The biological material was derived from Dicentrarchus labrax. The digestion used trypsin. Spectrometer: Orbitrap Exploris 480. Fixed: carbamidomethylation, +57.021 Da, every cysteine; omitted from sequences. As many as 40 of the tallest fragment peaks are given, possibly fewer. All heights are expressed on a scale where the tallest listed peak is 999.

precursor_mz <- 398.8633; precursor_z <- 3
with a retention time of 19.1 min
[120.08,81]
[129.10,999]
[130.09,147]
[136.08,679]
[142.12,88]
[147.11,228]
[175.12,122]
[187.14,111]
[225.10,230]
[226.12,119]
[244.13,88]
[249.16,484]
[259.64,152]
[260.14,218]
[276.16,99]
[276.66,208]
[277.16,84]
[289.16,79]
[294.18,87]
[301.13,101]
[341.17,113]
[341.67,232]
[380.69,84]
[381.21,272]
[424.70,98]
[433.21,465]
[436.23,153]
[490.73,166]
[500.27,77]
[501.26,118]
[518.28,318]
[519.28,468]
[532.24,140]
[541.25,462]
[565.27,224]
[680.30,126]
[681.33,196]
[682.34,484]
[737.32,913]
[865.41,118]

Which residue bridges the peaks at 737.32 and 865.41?
The separation is 128.09, consistent with lysine (K) at residue mass 128.09.

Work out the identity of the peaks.
imm(F) 120.08
y1 175.12
a2 187.14
y2 289.16
y7-NH3^2 424.70
y7^2 433.21
y3 436.23
y8^2 490.73
y9-H2O^2 532.24
y9^2 541.25
y4 565.27
y5 680.30
y6 737.32
y7 865.41

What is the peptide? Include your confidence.
1. LTDKGDEFNR, probability 0.99

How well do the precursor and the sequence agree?
Referenced to the computed m/z of 398.8632, the error is +0.3 ppm.

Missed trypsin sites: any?
The sequence shows 1: after K4.

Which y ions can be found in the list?
y1, y2, y3, y4, y5, y6, y7, y8 and y9.